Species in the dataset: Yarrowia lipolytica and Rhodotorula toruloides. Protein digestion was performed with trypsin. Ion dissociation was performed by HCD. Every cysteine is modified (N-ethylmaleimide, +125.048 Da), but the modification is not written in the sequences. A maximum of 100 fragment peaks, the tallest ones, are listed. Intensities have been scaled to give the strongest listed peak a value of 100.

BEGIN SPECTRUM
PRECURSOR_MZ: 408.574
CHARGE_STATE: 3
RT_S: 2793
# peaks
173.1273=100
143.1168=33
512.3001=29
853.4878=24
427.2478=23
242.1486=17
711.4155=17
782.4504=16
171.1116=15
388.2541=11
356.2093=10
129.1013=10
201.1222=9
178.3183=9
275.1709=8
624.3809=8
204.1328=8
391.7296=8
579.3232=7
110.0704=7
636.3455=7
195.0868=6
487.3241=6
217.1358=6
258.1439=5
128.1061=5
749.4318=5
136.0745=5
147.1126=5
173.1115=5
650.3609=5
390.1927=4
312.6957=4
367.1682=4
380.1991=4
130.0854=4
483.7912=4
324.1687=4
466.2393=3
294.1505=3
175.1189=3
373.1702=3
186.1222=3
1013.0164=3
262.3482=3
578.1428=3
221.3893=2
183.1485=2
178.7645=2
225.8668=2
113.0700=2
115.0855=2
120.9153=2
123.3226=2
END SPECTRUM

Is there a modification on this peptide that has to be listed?
Negative.

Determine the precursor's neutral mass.
1222.700 Da, which is the difference m/z − 1.00728 multiplied by 3.

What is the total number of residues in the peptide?
Its length is 13 residues.

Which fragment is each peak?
[(147.1126, "y1 +K"), (204.1328, "y2 +G"), (275.1709, "y3 +A"), (388.2541, "y4 +L"), (487.3241, "y5 +V"), (624.3809, "y6 +H"), (312.6957, "y6(2+)"), (711.4155, "y7 +S"), (356.2093, "y7(2+)"), (782.4504, "y8 +A"), (391.7296, "y8(2+)"), (853.4878, "y9 +A"), (427.2478, "y9(2+)"), (483.7912, "y10(2+) +L"), (512.3001, "y11(2+) +G"), (201.1222, "b2 +SI"), (258.1439, "b3 +G"), (129.1013, "y1-18"), (130.0854, "y1-17"), (186.1222, "y2-18"), (173.1273, "a2"), (143.1168, "internal IG-28"), (171.1116, "internal IG"), (242.1486, "internal GLA"), (324.1687, "internal SHV"), (110.0704, "imm H")]

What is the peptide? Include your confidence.
SIGLAASHVLAGK
Match confidence: almost certain

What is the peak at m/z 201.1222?
The peak at m/z 201.1222 is the ion b2, which here means the first 2 residues (SI), charge 1+.

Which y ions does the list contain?
y1, y2, y3, y4, y5, y6, y7, y8, y9, y10 and y11.